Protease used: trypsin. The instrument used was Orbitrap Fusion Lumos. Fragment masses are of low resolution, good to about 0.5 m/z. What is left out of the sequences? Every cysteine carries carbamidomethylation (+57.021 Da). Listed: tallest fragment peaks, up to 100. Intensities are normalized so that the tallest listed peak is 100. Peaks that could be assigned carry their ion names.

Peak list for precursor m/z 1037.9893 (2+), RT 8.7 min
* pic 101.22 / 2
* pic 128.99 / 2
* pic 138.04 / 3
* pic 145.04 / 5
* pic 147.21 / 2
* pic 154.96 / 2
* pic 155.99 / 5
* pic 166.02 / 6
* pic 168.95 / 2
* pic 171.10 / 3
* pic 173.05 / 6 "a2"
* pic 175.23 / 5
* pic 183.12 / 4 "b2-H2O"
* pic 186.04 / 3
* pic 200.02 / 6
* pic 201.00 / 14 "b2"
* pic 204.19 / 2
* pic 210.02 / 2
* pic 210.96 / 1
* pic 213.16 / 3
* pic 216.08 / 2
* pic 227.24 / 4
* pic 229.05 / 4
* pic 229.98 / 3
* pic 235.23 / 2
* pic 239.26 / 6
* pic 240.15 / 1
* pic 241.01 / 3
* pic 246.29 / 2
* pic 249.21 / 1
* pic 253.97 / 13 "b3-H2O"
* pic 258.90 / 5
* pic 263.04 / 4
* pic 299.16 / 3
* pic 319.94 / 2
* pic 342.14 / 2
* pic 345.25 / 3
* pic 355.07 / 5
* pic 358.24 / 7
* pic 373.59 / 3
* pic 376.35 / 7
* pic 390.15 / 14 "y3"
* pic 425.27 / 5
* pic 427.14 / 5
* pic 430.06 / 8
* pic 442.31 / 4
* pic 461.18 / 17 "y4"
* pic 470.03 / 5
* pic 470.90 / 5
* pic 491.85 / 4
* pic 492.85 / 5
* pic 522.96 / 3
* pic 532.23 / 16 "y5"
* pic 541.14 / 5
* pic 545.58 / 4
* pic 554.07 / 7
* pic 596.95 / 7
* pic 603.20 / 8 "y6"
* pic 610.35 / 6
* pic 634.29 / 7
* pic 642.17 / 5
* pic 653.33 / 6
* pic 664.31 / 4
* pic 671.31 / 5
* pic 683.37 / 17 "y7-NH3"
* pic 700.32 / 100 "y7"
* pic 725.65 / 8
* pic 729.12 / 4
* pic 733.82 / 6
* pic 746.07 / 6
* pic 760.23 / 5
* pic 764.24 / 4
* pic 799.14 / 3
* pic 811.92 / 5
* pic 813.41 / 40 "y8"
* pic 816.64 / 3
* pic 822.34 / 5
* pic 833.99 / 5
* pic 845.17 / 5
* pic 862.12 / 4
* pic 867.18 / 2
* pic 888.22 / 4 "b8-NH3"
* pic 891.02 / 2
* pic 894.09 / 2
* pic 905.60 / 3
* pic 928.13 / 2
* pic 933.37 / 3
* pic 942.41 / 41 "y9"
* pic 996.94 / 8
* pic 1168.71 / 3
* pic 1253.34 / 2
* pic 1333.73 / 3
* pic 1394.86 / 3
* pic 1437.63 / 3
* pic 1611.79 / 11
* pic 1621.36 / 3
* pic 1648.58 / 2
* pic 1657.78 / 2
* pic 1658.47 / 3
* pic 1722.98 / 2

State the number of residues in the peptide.
It has 19 residues.

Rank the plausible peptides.
VTAQENDM[Oxidation]EVELPAAANTR
Match probability: 0.99